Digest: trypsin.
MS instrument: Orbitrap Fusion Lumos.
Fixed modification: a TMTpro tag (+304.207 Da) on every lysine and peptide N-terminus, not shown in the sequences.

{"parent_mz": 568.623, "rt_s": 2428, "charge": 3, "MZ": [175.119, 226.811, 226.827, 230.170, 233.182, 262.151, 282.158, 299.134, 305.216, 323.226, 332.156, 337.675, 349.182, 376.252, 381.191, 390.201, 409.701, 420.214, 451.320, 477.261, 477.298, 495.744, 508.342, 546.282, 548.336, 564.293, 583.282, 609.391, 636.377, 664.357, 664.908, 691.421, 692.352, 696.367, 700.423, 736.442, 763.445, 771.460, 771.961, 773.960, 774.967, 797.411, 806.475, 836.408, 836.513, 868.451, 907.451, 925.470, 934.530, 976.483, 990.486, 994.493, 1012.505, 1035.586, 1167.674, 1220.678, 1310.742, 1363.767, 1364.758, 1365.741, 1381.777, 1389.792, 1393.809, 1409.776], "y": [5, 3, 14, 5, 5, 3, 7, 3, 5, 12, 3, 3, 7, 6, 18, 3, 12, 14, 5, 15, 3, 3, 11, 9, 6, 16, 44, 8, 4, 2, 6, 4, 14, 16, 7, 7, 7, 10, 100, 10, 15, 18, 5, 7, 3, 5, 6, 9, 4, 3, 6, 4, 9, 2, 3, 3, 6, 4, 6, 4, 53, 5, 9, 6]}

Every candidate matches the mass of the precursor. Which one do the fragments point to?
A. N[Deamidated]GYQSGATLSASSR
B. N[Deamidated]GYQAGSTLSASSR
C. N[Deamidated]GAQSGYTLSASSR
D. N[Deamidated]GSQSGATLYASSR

D; N[Deamidated]GSQSGATLYASSR. Count of matched b and y ions: 5 for A, 5 for B, 5 for C and 14 for D.

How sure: 0.98
Interpreted peaks: {"y1": 175.119, "y2": 262.151, "tag ion": 305.216, "y3-NH3": 332.156, "y3": 349.182, "y7-H2O++": 390.201, "b2": 477.261, "b3-H2O": 546.282, "b3": 564.293, "y5": 583.282, "a4": 664.357, "b4": 692.352, "y6": 696.367, "y7": 797.411, "b6": 836.408, "y8": 868.451, "b7": 907.451, "y9": 925.470, "b8-H2O": 990.486, "y10-H2O": 994.493, "y10": 1012.505}